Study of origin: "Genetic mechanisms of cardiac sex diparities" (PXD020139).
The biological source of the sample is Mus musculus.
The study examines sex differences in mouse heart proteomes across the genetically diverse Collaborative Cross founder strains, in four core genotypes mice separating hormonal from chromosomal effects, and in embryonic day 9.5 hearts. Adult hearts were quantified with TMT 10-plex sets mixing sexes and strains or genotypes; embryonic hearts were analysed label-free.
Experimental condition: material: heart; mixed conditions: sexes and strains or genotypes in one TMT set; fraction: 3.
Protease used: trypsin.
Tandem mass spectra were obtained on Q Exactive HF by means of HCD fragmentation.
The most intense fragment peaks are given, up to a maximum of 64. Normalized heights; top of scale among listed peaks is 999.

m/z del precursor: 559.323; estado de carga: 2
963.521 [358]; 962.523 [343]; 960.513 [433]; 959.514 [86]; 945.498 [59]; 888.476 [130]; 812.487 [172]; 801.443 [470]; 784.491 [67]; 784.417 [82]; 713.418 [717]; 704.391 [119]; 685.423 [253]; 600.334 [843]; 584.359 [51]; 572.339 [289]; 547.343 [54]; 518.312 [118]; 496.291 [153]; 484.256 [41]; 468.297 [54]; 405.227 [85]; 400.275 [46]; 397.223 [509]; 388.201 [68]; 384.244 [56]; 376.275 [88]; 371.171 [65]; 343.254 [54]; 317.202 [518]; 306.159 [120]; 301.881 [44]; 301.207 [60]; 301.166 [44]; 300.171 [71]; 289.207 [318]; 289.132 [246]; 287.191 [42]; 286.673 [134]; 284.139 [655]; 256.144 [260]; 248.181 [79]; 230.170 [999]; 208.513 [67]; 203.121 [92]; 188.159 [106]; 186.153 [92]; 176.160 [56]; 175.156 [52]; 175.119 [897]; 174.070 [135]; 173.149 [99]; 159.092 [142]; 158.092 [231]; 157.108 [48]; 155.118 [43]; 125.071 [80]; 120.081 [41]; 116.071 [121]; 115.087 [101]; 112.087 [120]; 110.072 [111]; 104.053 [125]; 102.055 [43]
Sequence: [TMT6plex]-SPWLVMR (very strong, 99%)
Modified residues: a TMT 6/10/11-plex tag on the N-terminus; Elemental formula: C49[13C]4H85N12[15N]O11S; Monoisotopic mass: 1116.6317 Da; Intensity explained: 71%; Observed mass: 1116.631 Da
Identified fragments: 230.170 [tag ion], 175.119 [y1], 600.334 [b3], 713.418 [b4], 284.139 [int PW], 317.202 [b1], 397.223 [int PWL], 801.443 [y6], 289.207 [a1], 572.339 [a3], 256.144 [int PW-CO], 685.423 [a4], 289.132 [y2-NH3], 158.092 [y1-NH3], 812.487 [b5], 496.291 [int PWLV], 159.092 [Imm-W], 104.053 [Imm-M], 112.087 [Imm-R-NH3], 306.159 [y2], 704.391 [y5], 518.312 [y4], 405.227 [y3], 784.417 [y6-NH3], 300.171 [int WL], 388.201 [y3-NH3], 784.491 [a5], 157.108 [y1-H2O]